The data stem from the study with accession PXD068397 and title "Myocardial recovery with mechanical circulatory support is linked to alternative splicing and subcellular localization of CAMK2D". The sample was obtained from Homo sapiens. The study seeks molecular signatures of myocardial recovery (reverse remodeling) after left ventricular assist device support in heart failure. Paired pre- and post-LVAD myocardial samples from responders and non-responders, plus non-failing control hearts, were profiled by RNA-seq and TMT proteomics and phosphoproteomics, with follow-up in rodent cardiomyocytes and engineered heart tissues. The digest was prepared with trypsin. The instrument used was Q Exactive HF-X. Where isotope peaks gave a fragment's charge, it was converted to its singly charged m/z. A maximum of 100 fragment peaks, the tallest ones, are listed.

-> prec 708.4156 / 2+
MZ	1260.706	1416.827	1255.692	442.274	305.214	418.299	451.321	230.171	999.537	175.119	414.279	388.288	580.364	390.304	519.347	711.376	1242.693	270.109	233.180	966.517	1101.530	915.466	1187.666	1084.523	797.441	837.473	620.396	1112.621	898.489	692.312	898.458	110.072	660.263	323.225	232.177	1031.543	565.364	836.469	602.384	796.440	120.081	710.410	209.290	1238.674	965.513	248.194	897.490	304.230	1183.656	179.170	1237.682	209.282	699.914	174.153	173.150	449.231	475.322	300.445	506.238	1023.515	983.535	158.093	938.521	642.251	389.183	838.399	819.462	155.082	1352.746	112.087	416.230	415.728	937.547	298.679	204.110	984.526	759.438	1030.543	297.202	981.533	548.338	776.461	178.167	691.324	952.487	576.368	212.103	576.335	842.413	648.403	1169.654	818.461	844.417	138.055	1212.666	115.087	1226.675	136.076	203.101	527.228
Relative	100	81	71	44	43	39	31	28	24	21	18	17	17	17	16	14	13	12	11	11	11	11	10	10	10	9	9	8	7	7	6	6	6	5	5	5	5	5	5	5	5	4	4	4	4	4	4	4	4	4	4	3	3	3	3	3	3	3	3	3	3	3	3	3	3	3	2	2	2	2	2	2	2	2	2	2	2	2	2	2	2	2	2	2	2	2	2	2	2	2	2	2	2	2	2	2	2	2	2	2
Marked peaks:
451.321 y1+ +K[TMTpro]
580.364 y2+ +E
796.440 y4+ +SE
897.490 y5+ +T
418.299 b1+ +[TMTpro]-L
519.347 b2+ +T
620.396 b3+ +T
836.469 b5+ +SE
965.513 b6+ +E
602.384 b3-H2O+
818.461 b5-H2O+
390.304 a1+
305.214 tag ion
Best hit: [TMTpro]-LTTSEEK[TMTpro]
Match confidence: probable, 85%
Close rivals: none
Mods: a TMTpro tag on the N-terminus and a TMTpro tag on K7 | Theoretical neutral mass: 1414.8165 Da | Explained intensity: 21% | Cleavages seen: 5 of 6 | Protein match: E3 ubiquitin-protein ligase HUWE1 (HUWE1, Q7Z6Z7) | Position in protein: 3245-3251 | Species: Homo sapiens | Precursor neutral mass: 1414.817 Da